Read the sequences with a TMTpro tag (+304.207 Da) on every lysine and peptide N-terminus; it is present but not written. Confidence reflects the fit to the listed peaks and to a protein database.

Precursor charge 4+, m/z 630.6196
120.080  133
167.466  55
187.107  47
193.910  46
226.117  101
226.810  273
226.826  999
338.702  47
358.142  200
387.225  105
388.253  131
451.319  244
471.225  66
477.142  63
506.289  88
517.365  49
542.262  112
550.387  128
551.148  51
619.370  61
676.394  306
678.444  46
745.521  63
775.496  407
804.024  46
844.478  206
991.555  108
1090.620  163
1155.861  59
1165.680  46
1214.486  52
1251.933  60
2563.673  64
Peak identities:
120.08 → Imm-F
226.12 → internal PQ
358.14 → internal PME
388.25 → y4 2+
451.32 → y1
471.23 → internal PMEL
506.29 → b3
542.26 → internal PMELA
550.39 → y2
619.37 → b4
676.39 → b5
678.44 → y3
775.50 → y4
844.48 → b7
991.56 → b8
1090.62 → b9
ID: GGSLGPAFVPMELALPQVK - 99%
Modifications: only the fixed ones | Molecular formula: C104[13C]14H193N23[15N]4O30S | Monoisotopic mass: 2518.4478 Da | Explained intensity: 54% | Order not fixed by the main ion series: G1-S3, P6-A7, P10-L15

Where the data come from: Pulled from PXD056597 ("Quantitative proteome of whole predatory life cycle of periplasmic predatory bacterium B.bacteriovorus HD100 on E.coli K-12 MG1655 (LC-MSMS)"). Biological source: Bdellovibrio bacteriovorus HD100. Conditions of this sample: strain: HD100 and K-12 MG1655; material: cell pellet; genotype: wild type; medium: Ca/HEPES buffer. The proteins underwent trypsin digestion. The peptides were measured on Orbitrap Fusion Lumos.